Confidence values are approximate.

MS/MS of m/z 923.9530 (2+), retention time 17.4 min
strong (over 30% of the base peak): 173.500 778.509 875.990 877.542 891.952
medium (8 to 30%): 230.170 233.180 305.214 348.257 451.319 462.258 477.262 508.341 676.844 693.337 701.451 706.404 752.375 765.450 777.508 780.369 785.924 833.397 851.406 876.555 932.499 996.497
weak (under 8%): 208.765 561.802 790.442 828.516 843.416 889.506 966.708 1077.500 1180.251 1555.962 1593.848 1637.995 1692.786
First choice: [+304.2071]-GDSESAPEM[+15.9949]DGK[+304.2071]
Confidence in the match: very high
Modified residues: a TMTpro tag on the N-terminus, oxidation on M9 and a TMTpro tag on K12
Precursor mass error: +0.2 ppm
Matched intensity: 34%
Backbone bonds with an ion: 7 of 11
Protein: TP53-binding protein 1 (Tp53bp1, F1M842)
Position in protein: 972-983
Taxon: Rattus norvegicus
Measured neutral mass: 1845.891 Da
Stretches of unproven order: G1-D2, S3-E4, P7-E8, M9-D10
Fragment annotation:
451.319 → y(1)+
508.341 → y(2)+
996.497 → y(6)+
477.262 → b(2)+
693.337 → b(4)+
780.369 → b(5)+
851.406 → b(6)+
1077.500 → b(8)+
706.404 → y(4)-CH4SO+
932.499 → y(6)-CH4SO+
833.397 → b(6)-H2O+
752.375 → a(5)+
891.952 → p-CH4SO++
305.214 → cleaved tag

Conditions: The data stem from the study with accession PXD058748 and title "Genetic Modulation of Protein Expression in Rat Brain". organism=Rattus norvegicus. Experimental condition: material: whole brain. The digesting enzyme was trypsin. How were the spectra acquired? On Orbitrap Fusion, using HCD.